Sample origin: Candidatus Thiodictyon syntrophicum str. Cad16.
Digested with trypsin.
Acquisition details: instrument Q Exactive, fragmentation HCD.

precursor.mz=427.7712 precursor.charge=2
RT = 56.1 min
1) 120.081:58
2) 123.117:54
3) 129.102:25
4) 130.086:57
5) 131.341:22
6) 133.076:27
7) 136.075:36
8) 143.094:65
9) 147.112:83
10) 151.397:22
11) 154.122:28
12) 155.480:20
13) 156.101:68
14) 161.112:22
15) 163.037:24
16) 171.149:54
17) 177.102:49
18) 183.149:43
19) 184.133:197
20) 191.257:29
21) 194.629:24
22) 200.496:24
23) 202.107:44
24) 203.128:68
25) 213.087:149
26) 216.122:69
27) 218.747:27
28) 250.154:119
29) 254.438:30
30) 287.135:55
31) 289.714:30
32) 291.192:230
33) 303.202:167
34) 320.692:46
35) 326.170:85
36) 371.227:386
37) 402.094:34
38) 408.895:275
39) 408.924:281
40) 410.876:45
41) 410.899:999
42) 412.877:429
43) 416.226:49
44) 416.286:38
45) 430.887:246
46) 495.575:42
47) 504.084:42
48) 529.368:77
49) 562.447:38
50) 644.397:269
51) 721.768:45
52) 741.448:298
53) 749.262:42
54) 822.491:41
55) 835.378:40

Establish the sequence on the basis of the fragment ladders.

The precursor at m/z 427.7712 with charge 2+ has a neutral mass of 853.528 Da.

The y series is read from the C-terminus and starts from water plus a proton (19.018):
y1 147.112: +128.094 = K
y? 303.202: +156.090 = perhaps R, or G + V (order unknown)
y? 416.286: +113.084 = L/I
y? 529.368: +113.082 = L/I
y? 644.397: +115.029 = D
y? 741.448: +97.051 = P
Beyond the last y ion, up to the whole peptide (MH+): 113.09 = L/I

Sequence with mass gaps: LPDLL[gap 156.090]K. L = Leu or Ile.

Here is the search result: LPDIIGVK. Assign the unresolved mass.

156.090 = GV (calculated 156.090)
Its calculated mass is 853.527 Da, and the precursor gives 853.528.

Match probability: 99%
Annotation: y1 +K = 147.112, y3 +GV = 303.202, y4 +I = 416.286, y5 +I = 529.368, y6 +D = 644.397, y7 +P = 741.448, y7^2 = 371.227, b3 +LPD = 326.170, y1-18 = 129.102, y1-17 = 130.086, a2 = 183.149